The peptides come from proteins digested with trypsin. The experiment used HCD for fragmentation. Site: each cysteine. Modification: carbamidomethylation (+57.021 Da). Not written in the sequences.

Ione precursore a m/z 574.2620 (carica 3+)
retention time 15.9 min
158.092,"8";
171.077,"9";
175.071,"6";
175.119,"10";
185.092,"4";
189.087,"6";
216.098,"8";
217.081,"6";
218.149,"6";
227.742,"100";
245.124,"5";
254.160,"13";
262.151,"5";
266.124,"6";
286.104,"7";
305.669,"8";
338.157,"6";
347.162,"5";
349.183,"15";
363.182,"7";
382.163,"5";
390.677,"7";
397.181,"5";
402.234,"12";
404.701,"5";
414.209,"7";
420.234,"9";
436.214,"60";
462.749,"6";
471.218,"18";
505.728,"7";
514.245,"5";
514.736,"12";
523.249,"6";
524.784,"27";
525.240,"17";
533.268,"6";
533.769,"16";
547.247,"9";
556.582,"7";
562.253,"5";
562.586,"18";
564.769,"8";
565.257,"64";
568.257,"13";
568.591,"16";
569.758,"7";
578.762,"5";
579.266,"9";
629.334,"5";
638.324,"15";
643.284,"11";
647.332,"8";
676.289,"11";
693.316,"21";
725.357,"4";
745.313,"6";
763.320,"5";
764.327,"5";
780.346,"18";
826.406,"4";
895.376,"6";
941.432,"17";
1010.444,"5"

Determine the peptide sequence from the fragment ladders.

Precursor neutral mass is 1719.764 Da (m/z 574.2620, charge state 3+).

y series (read from the C-terminus; start 19.018, water plus a proton):
y1 175.119: +156.101 = R
y2 262.151: +87.032 = S
y3 349.183: +87.032 = S
y4 436.214: +87.031 = S
y5 565.257: +129.043 = E
y6 693.316: +128.059 = Q
y7 780.346: +87.030 = S
y8 895.376: +115.030 = D
Taking the last y ion from MH+ leaves 825.40 = residues not identified by this step

For the b series, read from the N-terminus and start from a proton (1.007):
b? 397.181: +396.174 = residues not identified by this step
b? 525.240: +128.059 = Q
b? 638.324: +113.084 = L/I
b? 725.357: +87.033 = S
b? 826.406: +101.049 = T
b? 941.432: +115.026 = D

So far the sequence reads [396.174 Da]QLSTDSQESSSR, with masses in place of the unread parts. Any L could be I.

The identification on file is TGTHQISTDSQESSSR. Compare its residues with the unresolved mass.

TGTH accounts for the 396.174 gap (calc. 396.176).
Total: 1719.766 Da calculated, 1719.764 Da from the precursor.

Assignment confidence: very strong, 99%
What each peak is:
565.257 → y5
436.214 → y4
693.316 → y6
471.218 → b9++
780.346 → y7
941.432 → b9
525.240 → b5
568.591 → p-NH3+++
349.183 → y3
638.324 → b6
568.257 → p-H2O+++
514.736 → b10++
676.289 → y6-NH3
643.284 → b12++
175.119 → y1
547.247 → y5-H2O
171.077 → int. ST-H2O
216.098 → int. SQ
158.092 → y1-NH3
505.728 → b10-H2O++
363.182 → b7++
569.758 → b11-H2O++
390.677 → y7++
895.376 → y8
175.071 → int. SS
189.087 → int. ST
217.081 → int. TD
266.124 → int. HQ
338.157 → y6-H2O++
382.163 → y7-NH3++
1010.444 → b10-H2O
262.151 → y2
404.701 → b8-H2O++
763.320 → y7-NH3
245.124 → y2-NH3
578.762 → b11++
347.162 → y6++
397.181 → b4
826.406 → b8
725.357 → b7